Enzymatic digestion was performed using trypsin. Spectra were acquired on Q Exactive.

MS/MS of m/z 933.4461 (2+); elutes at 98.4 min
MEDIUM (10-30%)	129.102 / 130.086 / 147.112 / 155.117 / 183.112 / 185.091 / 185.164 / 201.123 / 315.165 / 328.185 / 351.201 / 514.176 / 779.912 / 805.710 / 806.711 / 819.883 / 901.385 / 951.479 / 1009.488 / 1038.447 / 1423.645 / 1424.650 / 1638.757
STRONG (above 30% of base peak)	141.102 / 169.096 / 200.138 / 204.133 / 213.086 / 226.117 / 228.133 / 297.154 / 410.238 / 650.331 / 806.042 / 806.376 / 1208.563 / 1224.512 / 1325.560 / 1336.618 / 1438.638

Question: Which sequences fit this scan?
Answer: NISLLTGEHYEEEFGK
Confidence: 99%

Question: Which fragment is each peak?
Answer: y1-H2O at 129.102, y1-NH3 at 130.086, y1 at 147.112, int. IS-H2O at 183.112, a2 at 200.138, int. IS at 201.123, y2 at 204.133, b2 at 228.133, b3-H2O at 297.154, b3 at 315.165, y3 at 351.201, b4-H2O at 410.238, y14^2 at 819.883, y7 at 901.385, y8 at 1038.447, y10 at 1224.512, y11 at 1325.560, y12 at 1438.638, y14 at 1638.757

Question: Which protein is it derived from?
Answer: glutathione transferase (gstt1b, A0A671UWT7), residues 32 to 47.

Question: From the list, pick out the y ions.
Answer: y1, y2, y3, y7, y8, y10, y11, y12 and y14.

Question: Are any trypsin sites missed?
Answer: Zero missed sites.

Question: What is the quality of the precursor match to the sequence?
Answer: The computed m/z is 933.4494; the error is therefore -3.6 ppm.